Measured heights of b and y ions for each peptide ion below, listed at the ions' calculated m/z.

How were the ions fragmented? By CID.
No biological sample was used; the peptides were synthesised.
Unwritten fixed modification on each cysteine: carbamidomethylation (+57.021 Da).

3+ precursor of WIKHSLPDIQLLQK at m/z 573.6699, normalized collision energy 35
251.17 2 y4^2
275.17 20 y2
283.17 10 b4^2
300.17 27 b2
315.20 3 y5^2
326.68 18 b5^2
371.74 7 y6^2
383.22 225 b6^2
388.26 29 y3
428.27 11 b3
429.26 4 y7^2
431.75 29 b7^2
477.78 999 y8^2
489.26 74 b8^2
501.34 73 y4
534.33 35 y9^2
545.81 126 b9^2
609.84 30 b10^2
629.40 80 y5
646.37 40 y11^2
652.36 36 b5
666.38 43 b11^2
710.42 205 y12^2
722.92 34 b12^2
742.48 102 y6
765.44 448 b6
786.95 101 b13^2
857.51 59 y7
862.49 4 b7
954.56 317 y8
977.52 14 b8
1067.65 2 y9
1090.60 4 b9
1154.68 4 y10
1218.66 1 b10
1331.75 1 b11

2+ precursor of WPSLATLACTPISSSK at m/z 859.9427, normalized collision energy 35
284.14 60 b2
321.18 63 y3
371.17 77 b3
408.21 121 y4
440.22 50 y8^2
484.26 114 b4
521.29 22 y5
532.28 26 y10^2
555.29 79 b5
618.32 435 y12^2
618.35 435 y6
656.34 63 b6
718.38 31 y14^2
719.39 222 y7
766.90 363 y15^2
769.42 192 b7
840.46 94 b8
879.42 473 y8
950.46 999 y9
1000.49 54 b9
1063.55 432 y10
1101.54 70 b10
1164.59 593 y11
1198.59 12 b11
1235.63 403 y12
1311.68 77 b12
1348.71 129 y13
1398.71 22 b13
1435.75 179 y14
1485.74 23 b14
1532.80 35 y15
1572.77 20 b15

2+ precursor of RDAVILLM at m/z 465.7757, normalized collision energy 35
150.06 122 y1
263.14 215 y2
272.14 1 b2
278.17 12 b5^2
334.71 90 b6^2
376.23 139 y3
391.25 999 b7^2
442.24 32 b4
489.31 27 y4
555.32 174 b5
588.38 2 y5
659.42 1 y6
668.41 417 b6
774.44 2 y7
781.49 521 b7

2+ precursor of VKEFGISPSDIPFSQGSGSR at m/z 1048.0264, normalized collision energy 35
319.17 7 y3
357.21 9 b3
406.20 2 y4
463.23 104 y5
504.28 28 b4
518.26 18 y10^2
561.30 21 b5
587.31 4 b11^2
591.28 44 y6
619.29 14 y12^2
674.39 247 b6
678.32 65 y7
709.37 8 b13^2
711.34 19 y14^2
761.42 244 b7
796.39 6 y16^2
816.92 6 b15^2
825.38 41 y8
845.43 27 b16^2
858.47 24 b8
869.92 27 y17^2
888.94 15 b17^2
917.45 34 b18^2
922.44 999 y9
934.44 66 y18^2
945.50 44 b9
1035.52 555 y10
1060.53 221 b10
1150.55 54 y11
1173.61 470 b11
1237.58 35 y12
1270.67 20 b12
1334.63 629 y13
1417.74 25 b13
1421.67 580 y14
1504.77 15 b14
1534.75 46 y15
1591.77 115 y16
1632.83 26 b15
1689.85 16 b16
1738.84 64 y17
1776.88 2 b17
1833.90 14 b18
1867.88 23 y18